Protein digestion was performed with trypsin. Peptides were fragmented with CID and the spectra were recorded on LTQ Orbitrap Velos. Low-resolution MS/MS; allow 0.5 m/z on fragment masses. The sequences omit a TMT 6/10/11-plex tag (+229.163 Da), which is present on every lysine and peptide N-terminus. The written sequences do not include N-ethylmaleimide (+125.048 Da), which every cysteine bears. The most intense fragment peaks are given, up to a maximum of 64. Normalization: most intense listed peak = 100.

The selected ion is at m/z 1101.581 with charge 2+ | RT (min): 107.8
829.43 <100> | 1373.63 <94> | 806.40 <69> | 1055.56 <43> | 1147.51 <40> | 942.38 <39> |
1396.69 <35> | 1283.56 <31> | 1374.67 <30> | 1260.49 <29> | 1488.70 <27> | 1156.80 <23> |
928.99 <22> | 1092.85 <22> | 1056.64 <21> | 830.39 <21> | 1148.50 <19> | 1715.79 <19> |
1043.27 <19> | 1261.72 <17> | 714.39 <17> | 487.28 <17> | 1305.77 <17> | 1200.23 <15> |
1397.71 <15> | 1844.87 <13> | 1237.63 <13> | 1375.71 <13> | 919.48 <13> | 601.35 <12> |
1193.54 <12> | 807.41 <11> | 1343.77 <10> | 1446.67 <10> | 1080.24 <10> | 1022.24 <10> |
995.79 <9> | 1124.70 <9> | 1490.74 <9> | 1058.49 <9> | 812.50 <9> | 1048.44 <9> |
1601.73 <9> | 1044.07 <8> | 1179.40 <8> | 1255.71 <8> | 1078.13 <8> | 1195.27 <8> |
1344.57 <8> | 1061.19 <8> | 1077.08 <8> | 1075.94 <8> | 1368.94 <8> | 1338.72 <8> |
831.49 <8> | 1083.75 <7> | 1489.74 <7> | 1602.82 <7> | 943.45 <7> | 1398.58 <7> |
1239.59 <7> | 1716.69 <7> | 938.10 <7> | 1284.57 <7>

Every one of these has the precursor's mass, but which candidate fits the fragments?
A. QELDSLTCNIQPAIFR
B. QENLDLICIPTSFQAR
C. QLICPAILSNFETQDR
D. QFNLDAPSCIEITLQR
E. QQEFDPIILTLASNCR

Candidate B, QENLDLICIPTSFQAR. Series b and y, matched ions: 4 for A, 17 for B, 2 for C, 2 for D and 3 for E.

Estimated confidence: 99%
Peak labels:
b2+: 487.28
b3+: 601.35
b4+: 714.39
y7+: 806.40
y7+ M+1: 807.41
b5-NH3+: 812.50
b5+: 829.43
b5+ M+1: 830.39
y8+: 919.48
b6+: 942.38
b6+ M+1: 943.45
b7+: 1055.56
b7+ M+1: 1056.64
precursor-H2O++: 1092.85
y9+: 1147.51
y9+ M+1: 1148.50
y10+: 1260.49
b8+: 1283.56
b8+ M+1: 1284.57
y11+: 1373.63
y11+ M+1: 1374.67
b9+: 1396.69
b9+ M+1: 1397.71
y12+: 1488.70
y12+ M+1: 1489.74
y13+: 1601.73
y13+ M+1: 1602.82
y14+: 1715.79
y14+ M+1: 1716.69
y15+: 1844.87